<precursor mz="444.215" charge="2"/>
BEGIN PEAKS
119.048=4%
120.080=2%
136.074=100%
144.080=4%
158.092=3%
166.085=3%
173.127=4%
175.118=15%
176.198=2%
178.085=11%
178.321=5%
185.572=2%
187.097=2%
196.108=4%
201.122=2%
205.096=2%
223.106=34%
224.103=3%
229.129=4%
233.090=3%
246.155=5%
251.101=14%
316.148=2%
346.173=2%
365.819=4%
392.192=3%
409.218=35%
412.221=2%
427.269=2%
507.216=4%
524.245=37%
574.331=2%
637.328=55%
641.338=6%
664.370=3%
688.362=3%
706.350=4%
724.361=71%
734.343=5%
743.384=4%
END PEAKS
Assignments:
Y immonium: 136.074
y(6): 724.361
y(5): 637.328
y(4): 524.245
y(3): 409.218
a(2): 223.106
y(1): 175.118
b(2): 251.101
y(2): 246.155
y(6)-H2O: 706.350
y(4)-NH3: 507.216
internal SL-CO: 173.127
y(2)-NH3: 229.129
y(1)-NH3: 158.092
b(2)-H2O: 233.090
y(3)-NH3: 392.192
internal SLD: 316.148
internal SL: 201.122
b(3)-H2O: 346.173
Possible peptides:
* YSLDYAR (prob. 99%)
Calculated mass: 886.4185 Da
Intensity explained: 85%
Specificity: one end was not made by the enzyme

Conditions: Species listed for the study: Yarrowia lipolytica and Rhodotorula toruloides. Conditions of this sample: strain: IFO0880; material: cells; method: label-free data-dependent acquisition, Orbitrap Fusion Lumos. The digesting enzyme was trypsin. Note that fragmentation was by HCD.